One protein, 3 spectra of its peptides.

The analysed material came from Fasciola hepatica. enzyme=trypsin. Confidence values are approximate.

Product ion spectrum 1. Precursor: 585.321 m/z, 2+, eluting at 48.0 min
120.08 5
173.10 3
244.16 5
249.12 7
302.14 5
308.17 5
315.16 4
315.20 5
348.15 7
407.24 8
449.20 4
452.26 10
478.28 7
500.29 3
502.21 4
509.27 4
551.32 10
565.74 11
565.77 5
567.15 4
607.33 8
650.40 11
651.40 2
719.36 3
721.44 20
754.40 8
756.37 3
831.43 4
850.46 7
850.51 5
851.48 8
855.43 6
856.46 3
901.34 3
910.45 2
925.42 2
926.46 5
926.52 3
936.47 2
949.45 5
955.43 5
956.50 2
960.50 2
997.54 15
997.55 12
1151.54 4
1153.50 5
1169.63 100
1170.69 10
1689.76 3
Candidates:
* ATFEAVVHAPK [firm, 99%]
Peak annotations: F immonium = 120.08 | y2 = 244.16 | b3-H2O = 302.14 | VHA internal = 308.17 | y3 = 315.20 | FEA internal = 348.15 | b4 = 449.20 | y4 = 452.26 | y5 = 551.32 | y6 = 650.40 | y7 = 721.44 | y8 = 850.46 | b8 = 855.43 | b9 = 926.46 | y9 = 997.54

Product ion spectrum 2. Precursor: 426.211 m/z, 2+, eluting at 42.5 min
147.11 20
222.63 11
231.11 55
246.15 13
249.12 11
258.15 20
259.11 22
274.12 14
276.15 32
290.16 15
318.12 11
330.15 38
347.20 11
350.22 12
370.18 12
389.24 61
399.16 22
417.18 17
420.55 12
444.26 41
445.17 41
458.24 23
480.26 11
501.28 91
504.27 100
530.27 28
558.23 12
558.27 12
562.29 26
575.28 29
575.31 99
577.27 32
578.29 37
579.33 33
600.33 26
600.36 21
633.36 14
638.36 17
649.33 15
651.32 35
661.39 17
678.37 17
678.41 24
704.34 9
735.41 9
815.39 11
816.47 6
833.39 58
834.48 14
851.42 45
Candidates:
* EFADIEK [firm, 98%]
Peak annotations: y1 = 147.11 | a2 = 249.12 | y2-H2O = 258.15 | b2-H2O = 259.11 | y2 = 276.15 | b3-H2O = 330.15 | y3 = 389.24 | b4-H2O = 445.17 | y4 = 504.27 | y5-NH3 = 558.27 | y5 = 575.31 | p = 851.42
Further peaks fit a co-eluting peptide: QTHLVVVGPTAR (3+, m/z 426.58): y3 = 347.20 | b4 = 480.26 | y5 = 501.28 | b5 = 579.33

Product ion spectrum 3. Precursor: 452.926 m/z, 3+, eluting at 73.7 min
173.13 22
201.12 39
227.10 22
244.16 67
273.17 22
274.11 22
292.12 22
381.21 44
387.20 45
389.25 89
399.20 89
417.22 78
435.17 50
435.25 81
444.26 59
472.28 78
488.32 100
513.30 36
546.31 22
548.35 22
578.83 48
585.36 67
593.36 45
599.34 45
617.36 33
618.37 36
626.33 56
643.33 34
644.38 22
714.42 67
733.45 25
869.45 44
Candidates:
* SLKQWPEVLTR [firm, 99%]
Peak annotations: a2 = 173.13 | b2 = 201.12 | y3 = 389.25 | y4 = 488.32 | y9++ = 578.83 | y5-H2O = 599.34 | y5 = 617.36 | b5-NH3 = 626.33 | y6 = 714.42 | b7 = 869.45

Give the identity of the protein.
Leukotriene A-4 hydrolase (D915_007503, A0A4E0R355).

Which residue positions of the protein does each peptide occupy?
ATFEAVVHAPK (154-164), EFADIEK (234-240), SLKQWPEVLTR (575-585).

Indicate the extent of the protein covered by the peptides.
29 of the 612 residues, or 5%.